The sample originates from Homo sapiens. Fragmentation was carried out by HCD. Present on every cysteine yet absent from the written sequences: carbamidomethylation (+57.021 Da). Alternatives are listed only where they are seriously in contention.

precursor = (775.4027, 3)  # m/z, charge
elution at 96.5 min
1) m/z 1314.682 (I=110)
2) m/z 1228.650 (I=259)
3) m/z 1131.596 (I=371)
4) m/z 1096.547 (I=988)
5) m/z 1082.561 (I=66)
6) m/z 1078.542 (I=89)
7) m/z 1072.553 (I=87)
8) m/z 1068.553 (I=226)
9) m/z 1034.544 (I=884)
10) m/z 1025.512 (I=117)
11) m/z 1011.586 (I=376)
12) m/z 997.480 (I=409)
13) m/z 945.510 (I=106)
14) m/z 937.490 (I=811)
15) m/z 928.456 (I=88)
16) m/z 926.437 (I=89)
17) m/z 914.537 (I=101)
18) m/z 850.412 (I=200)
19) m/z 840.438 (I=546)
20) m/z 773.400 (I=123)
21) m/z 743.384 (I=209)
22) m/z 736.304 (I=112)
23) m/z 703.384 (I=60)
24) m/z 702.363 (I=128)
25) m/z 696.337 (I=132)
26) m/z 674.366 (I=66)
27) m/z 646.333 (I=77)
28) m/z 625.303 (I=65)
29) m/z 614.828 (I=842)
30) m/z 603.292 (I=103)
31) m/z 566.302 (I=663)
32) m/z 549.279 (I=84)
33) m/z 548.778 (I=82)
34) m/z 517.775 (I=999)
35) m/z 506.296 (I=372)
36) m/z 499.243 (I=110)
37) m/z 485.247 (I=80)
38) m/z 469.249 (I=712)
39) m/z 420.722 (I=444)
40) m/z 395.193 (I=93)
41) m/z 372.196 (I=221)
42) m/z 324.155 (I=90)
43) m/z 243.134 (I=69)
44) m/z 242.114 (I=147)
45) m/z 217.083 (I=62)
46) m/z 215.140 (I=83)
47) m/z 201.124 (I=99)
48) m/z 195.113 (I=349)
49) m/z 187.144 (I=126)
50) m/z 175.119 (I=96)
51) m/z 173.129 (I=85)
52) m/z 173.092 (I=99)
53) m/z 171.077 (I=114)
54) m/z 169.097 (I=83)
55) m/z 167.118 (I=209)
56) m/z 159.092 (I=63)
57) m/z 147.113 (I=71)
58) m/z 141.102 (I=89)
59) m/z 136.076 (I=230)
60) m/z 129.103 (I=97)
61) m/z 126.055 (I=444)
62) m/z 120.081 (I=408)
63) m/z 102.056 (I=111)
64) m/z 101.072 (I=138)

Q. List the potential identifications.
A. APPQ(deam)PFGPGFVPPPPPPPYGPGR - secure

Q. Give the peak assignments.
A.
* 120.08 = immonium F
* 136.08 = immonium Y
* 141.10 = a2
* 167.12 = int PP-CO
* 169.10 = b2
* 175.12 = y1
* 195.11 = int PP
* 324.16 = int PPQ(deam)
* 372.20 = y7(2+)
* 395.19 = b4
* 420.72 = y8(2+)
* 469.25 = y9(2+)
* 517.78 = y10(2+)
* 549.28 = y5
* 566.30 = y11(2+)
* 603.29 = int PFGPGF
* 614.83 = y12(2+)
* 625.30 = int PPQ(deam)PFG
* 646.33 = y6
* 696.34 = b7
* 743.38 = y7
* 840.44 = y8
* 850.41 = b9
* 937.49 = y9
* 997.48 = b10
* 1034.54 = y10
* 1068.55 = a11
* 1096.55 = b11
* 1131.60 = y11
* 1228.65 = y12